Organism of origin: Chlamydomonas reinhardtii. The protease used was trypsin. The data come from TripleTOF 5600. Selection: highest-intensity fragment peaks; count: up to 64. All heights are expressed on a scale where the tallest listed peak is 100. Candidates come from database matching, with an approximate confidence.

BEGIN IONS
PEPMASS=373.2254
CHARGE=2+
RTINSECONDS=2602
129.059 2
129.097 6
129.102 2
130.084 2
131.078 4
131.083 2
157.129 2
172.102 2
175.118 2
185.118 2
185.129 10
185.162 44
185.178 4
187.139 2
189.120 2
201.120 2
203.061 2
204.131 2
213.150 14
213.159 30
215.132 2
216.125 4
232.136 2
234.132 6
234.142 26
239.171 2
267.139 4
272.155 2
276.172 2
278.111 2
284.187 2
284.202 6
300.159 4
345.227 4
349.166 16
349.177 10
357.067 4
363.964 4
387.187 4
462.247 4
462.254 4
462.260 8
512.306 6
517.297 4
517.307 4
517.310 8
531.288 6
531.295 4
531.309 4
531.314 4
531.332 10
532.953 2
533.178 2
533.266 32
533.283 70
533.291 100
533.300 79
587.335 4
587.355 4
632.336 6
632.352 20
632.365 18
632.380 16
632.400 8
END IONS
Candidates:
1) LVAIDSK (prob. 95%)
PTMs: none
Theoretical neutral mass: 744.4382 Da
Precursor mass error: -2.6 ppm
Explained intensity: 37%
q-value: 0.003
Protein match: 30S ribosomal protein S16, chloroplastic (CHLRE_12g494450v5, A8JDN8)
Location: 54-60
Species: Chlamydomonas reinhardtii
Neutral mass: 744.436 Da
Order not shown by the fragments: S6-K7
Peak assignments: 129.102 is y1-H2O, 185.162 is a2, 213.159 is b2, 234.142 is y2, 284.202 is b3, 349.177 is y3, 387.187 is int. AIDS, 462.254 is y4, 512.306 is b5, 533.291 is y5, 632.365 is y6